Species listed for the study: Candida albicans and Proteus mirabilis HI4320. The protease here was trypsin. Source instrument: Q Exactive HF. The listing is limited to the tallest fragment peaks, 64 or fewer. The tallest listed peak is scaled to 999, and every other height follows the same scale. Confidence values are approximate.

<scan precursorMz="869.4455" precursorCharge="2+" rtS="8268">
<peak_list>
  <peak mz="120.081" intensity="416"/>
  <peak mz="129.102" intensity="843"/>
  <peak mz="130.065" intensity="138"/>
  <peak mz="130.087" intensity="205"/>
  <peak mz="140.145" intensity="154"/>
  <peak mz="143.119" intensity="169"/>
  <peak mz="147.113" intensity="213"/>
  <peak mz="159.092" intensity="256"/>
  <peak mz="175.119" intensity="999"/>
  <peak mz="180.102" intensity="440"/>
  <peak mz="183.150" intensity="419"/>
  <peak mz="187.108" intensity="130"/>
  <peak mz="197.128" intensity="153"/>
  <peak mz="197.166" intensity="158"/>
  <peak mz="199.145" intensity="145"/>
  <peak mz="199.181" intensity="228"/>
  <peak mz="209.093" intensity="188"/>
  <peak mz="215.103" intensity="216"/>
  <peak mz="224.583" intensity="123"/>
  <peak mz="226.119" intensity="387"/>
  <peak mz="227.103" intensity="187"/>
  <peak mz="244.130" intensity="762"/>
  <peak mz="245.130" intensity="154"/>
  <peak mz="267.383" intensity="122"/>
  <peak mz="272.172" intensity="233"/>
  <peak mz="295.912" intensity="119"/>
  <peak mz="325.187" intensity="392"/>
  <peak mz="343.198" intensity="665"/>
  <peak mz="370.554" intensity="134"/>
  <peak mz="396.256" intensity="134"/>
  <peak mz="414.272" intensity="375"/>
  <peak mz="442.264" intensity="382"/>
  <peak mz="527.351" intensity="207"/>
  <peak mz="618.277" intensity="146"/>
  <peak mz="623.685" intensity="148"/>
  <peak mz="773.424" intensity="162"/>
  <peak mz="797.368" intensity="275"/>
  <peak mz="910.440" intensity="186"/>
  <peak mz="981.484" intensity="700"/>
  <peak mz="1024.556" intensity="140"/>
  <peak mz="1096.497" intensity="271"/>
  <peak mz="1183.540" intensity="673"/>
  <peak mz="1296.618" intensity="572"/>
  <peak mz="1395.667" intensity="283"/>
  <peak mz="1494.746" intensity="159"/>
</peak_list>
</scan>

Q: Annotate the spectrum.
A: y1+ at 175.119 | b2+ at 244.130 | y9+ at 981.484 | y11+ at 1183.540 | b3+ at 343.198 | y12+ at 1296.618 | F immonium at 120.081 | b3-H2O+ at 325.187 | b2-H2O+ at 226.119 | b4+ at 442.264 | a4+ at 414.272 | y13+ at 1395.667 | y7+ at 797.368 | y10+ at 1096.497 | DV internal at 215.103 | b2-NH3+ at 227.103 | y8+ at 910.440 | y14+ at 1494.746 | VV internal at 199.145 | b10-H2O+ at 1024.556 | DV-CO internal at 187.108

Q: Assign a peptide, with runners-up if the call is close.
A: KDVVISDALTFMAGDR (99%)

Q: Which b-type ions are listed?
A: b2, b3 and b4.

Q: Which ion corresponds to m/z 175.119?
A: It is y1+ at m/z 175.119: the last residue (R), charge 1+.

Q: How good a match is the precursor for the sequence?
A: Computed m/z 869.4456, giving -0.2 ppm error.